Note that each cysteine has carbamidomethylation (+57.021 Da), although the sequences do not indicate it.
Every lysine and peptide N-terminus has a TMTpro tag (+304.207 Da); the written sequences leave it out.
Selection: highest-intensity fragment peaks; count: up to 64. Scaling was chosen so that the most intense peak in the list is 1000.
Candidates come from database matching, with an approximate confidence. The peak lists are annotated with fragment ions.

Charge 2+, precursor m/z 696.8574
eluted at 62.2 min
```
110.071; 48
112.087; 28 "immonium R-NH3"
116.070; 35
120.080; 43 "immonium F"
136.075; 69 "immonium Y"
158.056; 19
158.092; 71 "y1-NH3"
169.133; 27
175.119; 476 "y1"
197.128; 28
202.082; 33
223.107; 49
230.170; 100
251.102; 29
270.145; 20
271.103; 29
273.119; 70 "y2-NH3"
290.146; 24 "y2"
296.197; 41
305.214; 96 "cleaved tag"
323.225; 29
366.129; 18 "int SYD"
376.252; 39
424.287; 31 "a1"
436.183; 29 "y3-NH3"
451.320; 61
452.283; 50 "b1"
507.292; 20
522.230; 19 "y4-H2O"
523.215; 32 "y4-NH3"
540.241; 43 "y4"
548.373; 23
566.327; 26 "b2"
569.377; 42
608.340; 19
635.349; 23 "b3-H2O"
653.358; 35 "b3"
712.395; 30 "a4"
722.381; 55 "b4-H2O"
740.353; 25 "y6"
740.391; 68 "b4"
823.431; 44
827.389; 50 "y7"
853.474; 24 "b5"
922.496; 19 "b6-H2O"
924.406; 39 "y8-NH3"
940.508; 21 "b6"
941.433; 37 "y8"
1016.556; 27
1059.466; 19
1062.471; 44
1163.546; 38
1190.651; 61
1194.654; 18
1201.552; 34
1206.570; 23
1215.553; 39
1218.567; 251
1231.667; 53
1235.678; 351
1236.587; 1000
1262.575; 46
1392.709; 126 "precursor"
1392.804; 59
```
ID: FNSSISYDR
ID confidence: 0.99
Modifications: only the fixed ones; Chemical formula: C55[13C]7H94N14[15N]2O20; Protein match: Argininosuccinate lyase (Asl, Q91YI0); Protein positions: 24-32; Residues whose order the peaks leave open: none

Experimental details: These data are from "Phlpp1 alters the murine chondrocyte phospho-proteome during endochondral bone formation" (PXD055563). Sample source (organism): Mus musculus. Sample details: material: chondrocytes; extract: total protein (unenriched); fraction: 05. Digest: trypsin. The mass spectrometer used for acquisition was Orbitrap Fusion Lumos.